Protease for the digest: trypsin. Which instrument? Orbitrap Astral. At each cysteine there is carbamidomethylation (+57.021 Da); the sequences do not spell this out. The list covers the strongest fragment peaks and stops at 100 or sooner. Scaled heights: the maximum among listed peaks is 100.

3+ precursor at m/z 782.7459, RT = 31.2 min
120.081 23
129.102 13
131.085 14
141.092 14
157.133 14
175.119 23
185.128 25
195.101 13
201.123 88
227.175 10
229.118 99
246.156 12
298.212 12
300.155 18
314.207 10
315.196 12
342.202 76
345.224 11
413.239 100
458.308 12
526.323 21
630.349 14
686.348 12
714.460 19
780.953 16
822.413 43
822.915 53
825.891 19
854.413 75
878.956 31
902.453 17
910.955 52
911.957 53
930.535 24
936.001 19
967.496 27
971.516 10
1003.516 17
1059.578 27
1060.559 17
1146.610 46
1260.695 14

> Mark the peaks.
* 175.119 = y1 +R
* 246.156 = y2 +A
* 345.224 = y3 +V
* 458.308 = y4 +L
* 714.460 = y6 +KQ
* 930.535 = y8 +TD
* 1059.578 = y9 +E
* 1146.610 = y10 +S
* 630.349 = y11 2+ +L
* 854.413 = y15 2+
* 910.955 = y16 2+ +L
* 967.496 = y17 2+ +I
* 229.118 = b2 +DI
* 342.202 = b3 +I
* 413.239 = b4 +A
* 526.323 = b5 +I
* 822.413 = y15-CH4SO 2+
* 878.956 = y16-CH4SO 2+
* 201.123 = a2
* 314.207 = a3
* 157.133 = int(IA-CO)
* 185.128 = int(IA)
* 227.175 = int(II)
* 298.212 = int(IIA)
* 822.915 = y15-CH4SO 2+ isotope

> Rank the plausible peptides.
DIIAILGM(+15.99)DELSETDKQLVAR (confidence 0.99)

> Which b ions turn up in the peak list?
b2, b3, b4 and b5.

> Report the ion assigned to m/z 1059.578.
The ion at m/z 1059.578 is y9, corresponding to the last 9 residues (ETDKQLVAR), charge 1+.